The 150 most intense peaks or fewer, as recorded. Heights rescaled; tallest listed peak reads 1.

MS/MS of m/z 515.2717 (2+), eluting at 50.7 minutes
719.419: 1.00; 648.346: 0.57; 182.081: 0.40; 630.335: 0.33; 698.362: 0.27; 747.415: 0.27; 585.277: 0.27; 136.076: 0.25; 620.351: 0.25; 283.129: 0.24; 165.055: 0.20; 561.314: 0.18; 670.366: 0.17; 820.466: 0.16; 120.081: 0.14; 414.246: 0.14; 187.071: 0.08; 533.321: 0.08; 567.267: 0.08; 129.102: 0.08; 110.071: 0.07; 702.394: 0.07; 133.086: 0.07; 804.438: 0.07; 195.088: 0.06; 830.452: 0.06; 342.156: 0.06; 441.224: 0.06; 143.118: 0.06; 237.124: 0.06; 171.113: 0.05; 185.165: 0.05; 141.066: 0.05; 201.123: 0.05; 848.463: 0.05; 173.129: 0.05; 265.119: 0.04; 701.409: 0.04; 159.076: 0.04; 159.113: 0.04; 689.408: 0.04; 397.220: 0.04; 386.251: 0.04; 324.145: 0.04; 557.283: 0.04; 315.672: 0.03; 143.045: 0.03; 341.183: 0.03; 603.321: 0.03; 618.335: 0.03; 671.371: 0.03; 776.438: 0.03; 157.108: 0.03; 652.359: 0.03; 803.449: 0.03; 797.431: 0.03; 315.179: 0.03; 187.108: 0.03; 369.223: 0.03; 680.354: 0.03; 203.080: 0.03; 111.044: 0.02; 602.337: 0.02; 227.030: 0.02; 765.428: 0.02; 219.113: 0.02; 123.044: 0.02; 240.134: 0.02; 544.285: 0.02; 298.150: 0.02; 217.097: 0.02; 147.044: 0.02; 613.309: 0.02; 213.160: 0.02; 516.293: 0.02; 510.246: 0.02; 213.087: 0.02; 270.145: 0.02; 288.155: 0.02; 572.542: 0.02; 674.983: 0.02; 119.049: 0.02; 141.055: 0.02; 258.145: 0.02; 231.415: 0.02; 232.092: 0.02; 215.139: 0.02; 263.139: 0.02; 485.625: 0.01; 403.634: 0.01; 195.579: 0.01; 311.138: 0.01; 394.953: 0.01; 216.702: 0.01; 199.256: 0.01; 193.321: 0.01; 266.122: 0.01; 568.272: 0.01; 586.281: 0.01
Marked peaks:
182.081  y1+ +Y
283.129  y2+ +T
315.179  b3+ +RSA
414.246  b4+ +V
561.314  b5+ +F
648.346  b6+ +S
747.415  b7+ +V
848.463  b8+ +T
265.119  y2-H2O+
298.150  b3-NH3+
397.220  b4-NH3+
544.285  b5-NH3+
630.335  b6-H2O+
315.672  b6-H2O++
830.452  b8-H2O+
386.251  a4+
533.321  a5+
620.351  a6+
719.419  a7+
820.466  a8+
240.134  internal-SAV-H2O
258.145  internal-SAV
270.145  internal-SVT-H2O
288.155  internal-SVT
120.081  F immonium
136.076  Y immonium
266.122  y2-H2O+ 13C
Match: RSAVFSVTY (secure)
Mods: none
Error: -0.2 ppm
Matched intensity: 58%
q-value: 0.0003
Taxon: Homo sapiens
Residues the ladder does not order: R1-A3

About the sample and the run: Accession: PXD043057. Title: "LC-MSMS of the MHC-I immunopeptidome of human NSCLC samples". Species: Homo sapiens. Peptides analyzed as is, no protease digest. Acquired on orbitrap.